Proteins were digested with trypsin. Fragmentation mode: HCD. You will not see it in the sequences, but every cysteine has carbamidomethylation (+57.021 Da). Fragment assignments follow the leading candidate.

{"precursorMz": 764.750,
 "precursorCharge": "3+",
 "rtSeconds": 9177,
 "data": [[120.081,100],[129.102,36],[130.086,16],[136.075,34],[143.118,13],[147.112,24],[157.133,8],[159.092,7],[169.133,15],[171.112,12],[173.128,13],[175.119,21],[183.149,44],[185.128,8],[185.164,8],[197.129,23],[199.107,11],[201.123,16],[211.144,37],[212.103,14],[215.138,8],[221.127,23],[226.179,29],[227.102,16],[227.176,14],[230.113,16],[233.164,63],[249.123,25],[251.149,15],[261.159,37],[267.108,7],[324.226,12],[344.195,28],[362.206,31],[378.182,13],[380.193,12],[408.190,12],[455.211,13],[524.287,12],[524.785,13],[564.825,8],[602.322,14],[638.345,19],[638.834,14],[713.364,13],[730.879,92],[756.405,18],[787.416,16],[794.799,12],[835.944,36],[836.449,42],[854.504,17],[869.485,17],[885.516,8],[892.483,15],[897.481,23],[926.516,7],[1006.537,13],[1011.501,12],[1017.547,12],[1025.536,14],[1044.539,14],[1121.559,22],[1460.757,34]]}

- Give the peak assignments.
  147.112 -> y1, 756.405 -> y6, 869.485 -> y7, 1006.537 -> y8, 1121.559 -> y9, 1460.757 -> y12, 730.879 -> y12^2, 787.416 -> y13^2, 835.944 -> y14^2, 892.483 -> y15^2, 261.159 -> b2, 362.206 -> b3, 129.102 -> y1-H2O, 130.086 -> y1-NH3, 344.195 -> b3-H2O, 233.164 -> a2, 183.149 -> int LP-CO, 199.107 -> int PE-CO, 211.144 -> int LP, 221.127 -> int FT-CO, 227.102 -> int PE, 249.123 -> int FT, 251.149 -> int HI, 324.226 -> int LPL, 380.193 -> int Q[Deamidated]LH, 455.211 -> int PEID, 120.081 -> immonium F, 836.449 -> y14^2 13C

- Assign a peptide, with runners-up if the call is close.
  {"LFTFLPLPEIDHIMQ[Deamidated]LHVK": "confident"}